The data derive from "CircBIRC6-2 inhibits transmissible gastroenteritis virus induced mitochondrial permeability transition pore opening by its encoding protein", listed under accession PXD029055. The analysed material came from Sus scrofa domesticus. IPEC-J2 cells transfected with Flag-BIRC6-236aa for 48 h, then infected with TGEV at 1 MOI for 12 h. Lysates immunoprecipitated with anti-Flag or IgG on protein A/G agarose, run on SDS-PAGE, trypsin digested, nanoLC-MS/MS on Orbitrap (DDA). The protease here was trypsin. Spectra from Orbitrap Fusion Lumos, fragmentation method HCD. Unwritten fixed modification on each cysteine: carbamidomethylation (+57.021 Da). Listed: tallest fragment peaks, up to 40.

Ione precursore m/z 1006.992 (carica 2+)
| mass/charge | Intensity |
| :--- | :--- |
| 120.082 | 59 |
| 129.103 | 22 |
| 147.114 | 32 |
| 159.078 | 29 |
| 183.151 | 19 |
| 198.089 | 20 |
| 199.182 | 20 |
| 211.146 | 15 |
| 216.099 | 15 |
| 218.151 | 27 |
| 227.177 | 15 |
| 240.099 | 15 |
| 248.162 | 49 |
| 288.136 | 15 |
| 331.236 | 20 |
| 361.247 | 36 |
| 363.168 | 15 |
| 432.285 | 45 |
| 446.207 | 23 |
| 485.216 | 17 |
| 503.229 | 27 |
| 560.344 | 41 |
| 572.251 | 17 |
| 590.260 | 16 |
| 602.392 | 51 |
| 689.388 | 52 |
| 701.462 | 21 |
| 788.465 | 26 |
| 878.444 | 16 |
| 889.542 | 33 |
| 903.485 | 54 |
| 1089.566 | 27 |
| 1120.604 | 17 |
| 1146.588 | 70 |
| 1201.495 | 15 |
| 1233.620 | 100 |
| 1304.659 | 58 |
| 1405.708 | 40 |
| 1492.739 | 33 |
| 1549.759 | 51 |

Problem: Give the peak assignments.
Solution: 120.082 -> imm. F | 129.103 -> y1-H2O | 147.114 -> y1 | 159.078 -> b2 | 198.089 -> internal GTG-H2O | 216.099 -> internal GTG | 248.162 -> y2 | 288.136 -> b3-H2O | 361.247 -> y3 | 363.168 -> b4 | 432.285 -> y4 | 446.207 -> b5-H2O | 503.229 -> b6-H2O | 560.344 -> y5 | 590.260 -> b7-H2O | 689.388 -> y6 | 903.485 -> y8 | 1089.566 -> y9 | 1146.588 -> y10 | 1233.620 -> y11 | 1304.659 -> y12 | 1405.708 -> y13 | 1492.739 -> y14 | 1549.759 -> y15

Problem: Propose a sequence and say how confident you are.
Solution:
1) TGFGTGSTASGWDVEQALTK (0.99)

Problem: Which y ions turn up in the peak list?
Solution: y1, y2, y3, y4, y5, y6, y8, y9, y10, y11, y12, y13, y14 and y15.